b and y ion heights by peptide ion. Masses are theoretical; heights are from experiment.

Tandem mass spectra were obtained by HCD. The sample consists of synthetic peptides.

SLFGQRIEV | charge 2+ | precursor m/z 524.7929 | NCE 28
118.086; 6 y1 | 201.123; 33 b2 | 247.129; 2 y2 | 348.192; 3 b3 | 424.735; 24 y7 2+ | 516.314; 5 y4 | 644.373; 9 y5 | 689.373; 4 b6 | 701.394; 60 y6 | 802.457; 7 b7
848.462; 100 y7 | 931.500; 6 b8

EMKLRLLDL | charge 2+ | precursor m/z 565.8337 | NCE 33
132.102; 29 y1 | 247.129; 42 y2 | 261.090; 5 b2 | 329.689; 2 b5 2+ | 360.213; 2 y3 | 386.231; 4 b6 2+ | 435.792; 36 y7 2+ | 442.773; 4 b7 2+ | 500.286; 48 b8 2+ | 501.312; 22 y8 2+
502.269; 3 b4 | 629.398; 53 y5 | 658.370; 8 b5 | 742.482; 100 y6 | 771.455; 6 b6 | 870.577; 88 y7 | 884.539; 14 b7 | 999.566; 18 b8 | 1001.618; 10 y8

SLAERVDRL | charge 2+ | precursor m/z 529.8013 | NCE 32
132.102; 5 y1 | 201.123; 58 b2 | 272.160; 17 b3 | 288.203; 76 y2 | 329.703; 38 y5 2+ | 386.203; 5 b7 2+ | 403.230; 6 y3 | 429.743; 15 y7 2+ | 464.254; 56 b8 2+ | 486.285; 4 y8 2+
502.298; 21 y4 | 557.304; 6 b5 | 656.373; 5 b6 | 771.400; 100 b7

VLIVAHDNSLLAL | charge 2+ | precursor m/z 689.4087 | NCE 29
132.102; 35 y1 | 203.139; 97 y2 | 213.160; 31 b2 | 316.223; 11 y3 | 326.244; 10 b3 | 425.312; 3 b4 | 431.743; 3 b8 2+ | 475.259; 36 b9 2+ | 496.349; 2 b5 | 531.801; 19 b10 2+
588.343; 7 b11 2+ | 623.861; 2 b12 2+ | 633.408; 6 b6 | 748.435; 6 b7 | 862.478; 8 b8 | 882.468; 1 y8 | 949.510; 71 b9 | 953.505; 2 y9 | 1052.573; 4 y10 | 1062.594; 100 b10
1165.658; 6 y11 | 1175.678; 53 b11 | 1246.715; 10 b12

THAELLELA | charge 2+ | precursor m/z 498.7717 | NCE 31
203.139; 41 y2 | 239.114; 16 b2 | 310.151; 17 b3 | 333.184; 4 b6 2+ | 397.706; 5 b7 2+ | 439.194; 29 b4 | 552.278; 67 b5 | 665.362; 62 b6 | 794.404; 100 b7 | 907.488; 4 b8